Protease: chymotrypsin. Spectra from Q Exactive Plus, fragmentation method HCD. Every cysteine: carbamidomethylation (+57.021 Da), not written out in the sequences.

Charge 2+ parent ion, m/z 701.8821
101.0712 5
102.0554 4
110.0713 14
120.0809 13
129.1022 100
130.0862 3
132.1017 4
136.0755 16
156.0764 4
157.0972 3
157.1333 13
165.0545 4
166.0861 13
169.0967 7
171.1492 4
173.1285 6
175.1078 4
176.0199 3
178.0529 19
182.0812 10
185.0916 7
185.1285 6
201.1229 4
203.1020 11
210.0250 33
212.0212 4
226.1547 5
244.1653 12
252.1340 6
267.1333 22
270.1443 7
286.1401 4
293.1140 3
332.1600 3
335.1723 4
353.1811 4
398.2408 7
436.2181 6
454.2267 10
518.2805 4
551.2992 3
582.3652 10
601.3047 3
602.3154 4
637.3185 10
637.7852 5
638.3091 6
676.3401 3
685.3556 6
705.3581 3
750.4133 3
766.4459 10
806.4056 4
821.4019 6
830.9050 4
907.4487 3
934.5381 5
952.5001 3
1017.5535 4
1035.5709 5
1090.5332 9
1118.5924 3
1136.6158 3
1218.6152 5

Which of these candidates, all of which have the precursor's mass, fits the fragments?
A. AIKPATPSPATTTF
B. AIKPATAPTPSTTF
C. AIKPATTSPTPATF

A
Count of matched b and y ions: 12 for A, 9 for B and 8 for C.

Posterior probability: 99%
Peak identities: 166.09 -> y(1) +F, 267.13 -> y(2) +T, 637.32 -> y(6), 821.40 -> y(8) +PS, 1090.53 -> y(11) +PAT, 1218.62 -> y(12) +K, 185.13 -> b(2) +AI, 582.37 -> b(6), 766.45 -> b(8) +PS, 934.54 -> b(10) +PA, 1035.57 -> b(11) +T, 1136.62 -> b(12) +T, 601.30 -> y(12)-NH3^2, 1017.55 -> b(11)-H2O, 157.13 -> a(2), 252.13 -> internal PAT-H2O, 270.14 -> internal PAT, 286.14 -> internal TPS, 353.18 -> internal PSPA, 398.24 -> internal KPAT, 454.23 -> internal PATPS, 120.08 -> imm. F